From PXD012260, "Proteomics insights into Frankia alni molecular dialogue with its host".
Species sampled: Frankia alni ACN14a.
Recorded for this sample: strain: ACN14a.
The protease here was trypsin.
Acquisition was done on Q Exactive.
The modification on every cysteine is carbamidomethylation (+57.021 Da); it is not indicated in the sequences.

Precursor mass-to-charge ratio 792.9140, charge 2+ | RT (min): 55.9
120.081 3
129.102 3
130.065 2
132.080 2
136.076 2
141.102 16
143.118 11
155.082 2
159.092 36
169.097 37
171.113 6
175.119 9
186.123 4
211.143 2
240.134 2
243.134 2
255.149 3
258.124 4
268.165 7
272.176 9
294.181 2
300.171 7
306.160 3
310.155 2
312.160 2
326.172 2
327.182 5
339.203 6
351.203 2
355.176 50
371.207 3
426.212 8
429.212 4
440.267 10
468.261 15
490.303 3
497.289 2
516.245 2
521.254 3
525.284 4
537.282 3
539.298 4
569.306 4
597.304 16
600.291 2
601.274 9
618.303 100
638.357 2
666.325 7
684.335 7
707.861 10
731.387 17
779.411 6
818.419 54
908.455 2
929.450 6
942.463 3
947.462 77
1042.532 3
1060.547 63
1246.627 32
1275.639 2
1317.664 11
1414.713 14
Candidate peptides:
- AVPAWLESIPSQMR - 99%
Elemental formula: C71H113N19O20S
Calculated mass: 1583.8130 Da
Explained intensity: 88%
Bonds covered: 11 of 13
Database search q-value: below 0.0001
Precursor neutral mass: 1583.813 Da
Annotation:
| m/z | ion |
|---|---|
| 618.30 | y5 |
| 947.46 | y8 |
| 1060.55 | y9 |
| 818.42 | y7 |
| 355.18 | int(PAW) |
| 169.10 | int(PA) |
| 159.09 | imm(W) |
| 1246.63 | y10 |
| 731.39 | y6 |
| 141.10 | int(PA-CO) |
| 597.30 | int(PAWLE) |
| 468.26 | int(PAWL) |
| 1414.71 | y12 |
| 143.12 | a2 |
| 1317.66 | y11 |
| 707.86 | y12^2+ |
| 601.27 | y5-NH3 |
| 175.12 | y1 |
| 272.18 | int(WL-CO) |
| 268.17 | b3 |
| 684.34 | int(PAWLES) |
| 300.17 | int(WL) |
| 171.11 | b2 |
| 339.20 | b4 |
| 929.45 | y8-H2O |
| 429.21 | int(WLE) |
| 258.12 | int(AW) |
| 525.28 | b5 |
| 1042.53 | y9-H2O |
| 521.25 | y4 |
| 306.16 | y2 |
| 371.21 | int(AWL) |
| 243.13 | int(LE) |
| 516.25 | int(WLES) |
| 497.29 | a5 |
| 600.29 | y5-H2O |
| 211.14 | int(IP) |